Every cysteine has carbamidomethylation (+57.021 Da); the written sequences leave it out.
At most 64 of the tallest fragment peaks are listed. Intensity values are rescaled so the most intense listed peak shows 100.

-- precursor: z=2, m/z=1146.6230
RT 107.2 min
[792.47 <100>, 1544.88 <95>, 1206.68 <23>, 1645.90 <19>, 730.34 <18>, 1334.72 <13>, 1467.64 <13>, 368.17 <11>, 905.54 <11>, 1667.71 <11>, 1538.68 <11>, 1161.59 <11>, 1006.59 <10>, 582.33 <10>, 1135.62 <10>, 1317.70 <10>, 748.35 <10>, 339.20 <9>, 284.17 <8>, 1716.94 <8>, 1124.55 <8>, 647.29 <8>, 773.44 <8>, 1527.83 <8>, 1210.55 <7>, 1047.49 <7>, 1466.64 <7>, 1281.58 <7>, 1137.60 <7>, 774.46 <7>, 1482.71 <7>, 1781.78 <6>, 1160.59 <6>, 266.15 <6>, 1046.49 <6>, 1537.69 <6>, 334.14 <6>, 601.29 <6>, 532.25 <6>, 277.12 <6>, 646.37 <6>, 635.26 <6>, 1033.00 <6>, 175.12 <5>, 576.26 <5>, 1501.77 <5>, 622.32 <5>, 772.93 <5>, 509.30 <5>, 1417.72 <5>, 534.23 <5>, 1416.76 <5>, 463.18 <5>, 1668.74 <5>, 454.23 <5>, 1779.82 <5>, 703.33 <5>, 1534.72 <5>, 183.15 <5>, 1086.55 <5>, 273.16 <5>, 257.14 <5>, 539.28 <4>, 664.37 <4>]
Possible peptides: {"LGFEEATPIQAETIPLGLQHK": "90%"}
Modifications: none
Chemical formula: C104H166N26O32
Theoretical neutral mass: 2291.2161 Da
Mass error: +6.7 ppm
Intensity explained: 63%
Bonds covered: 11 of 20
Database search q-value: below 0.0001
Protein's organism: Bacillus atrophaeus
Neutral mass: 2291.231 Da
Order not shown by the fragments: L1-E5, P8-I9, P15-L16, G17-Q19, H20-K21
Identified fragments: 277.12 = internal FE, 284.17 = y(2), 334.14 = internal GFE, 463.18 = internal GFEE, 509.30 = internal PLGLQ, 576.26 = b(5), 582.33 = y(5), 647.29 = b(6), 730.34 = b(7)-H2O, 748.35 = b(7), 772.93 = y(14)++, 773.44 = y(14)++ iso1, 792.47 = y(7), 905.54 = y(8), 1006.59 = y(9), 1086.55 = b(10), 1135.62 = y(10), 1137.60 = parent-H2O++, 1206.68 = y(11), 1317.70 = y(12)-NH3, 1334.72 = y(12), 1482.71 = b(14)-H2O, 1527.83 = y(14)-NH3, 1544.88 = y(14), 1645.90 = y(15), 1716.94 = y(16)

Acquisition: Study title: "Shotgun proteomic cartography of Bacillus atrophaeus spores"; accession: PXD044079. The sample was prepared from Bacillus atrophaeus ATCC 9372. Sample conditions: strain: ATCC 9372; material: spores; extract: SDS-PAGE single band, trypsin digest. Protease used: trypsin. Which instrument? Q Exactive HF.